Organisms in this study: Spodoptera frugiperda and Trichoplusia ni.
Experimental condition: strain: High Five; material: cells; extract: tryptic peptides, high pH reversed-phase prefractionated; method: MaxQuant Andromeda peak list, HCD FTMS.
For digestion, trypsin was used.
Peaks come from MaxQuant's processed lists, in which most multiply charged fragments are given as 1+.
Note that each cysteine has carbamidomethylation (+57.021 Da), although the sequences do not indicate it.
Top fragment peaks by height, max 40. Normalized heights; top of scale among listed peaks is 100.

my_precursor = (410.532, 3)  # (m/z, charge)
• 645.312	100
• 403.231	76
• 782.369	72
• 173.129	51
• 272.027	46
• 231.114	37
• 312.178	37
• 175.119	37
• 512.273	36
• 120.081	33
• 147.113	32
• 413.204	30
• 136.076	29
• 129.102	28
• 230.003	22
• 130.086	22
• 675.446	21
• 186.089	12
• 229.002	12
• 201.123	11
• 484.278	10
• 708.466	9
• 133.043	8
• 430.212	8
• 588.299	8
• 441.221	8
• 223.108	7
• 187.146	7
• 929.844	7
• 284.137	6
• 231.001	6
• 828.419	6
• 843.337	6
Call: QFTAHGFEHR
How sure: very strong
PTMs: none
Formula: C55H76N18O15
Intensity explained: 36%
Bond coverage: 5 of 9
Observed mass: 1228.574 Da
Order not fixed by the main ion series: Q1-A4, G6-F7
Peaks accounted for: imm. F at 120.081, y1+ at 175.119, b5-H2O++ at 284.137, y2+ at 312.178, b4-H2O+ at 430.212, y3+ at 441.221, y5+ at 645.312, y6+ at 782.369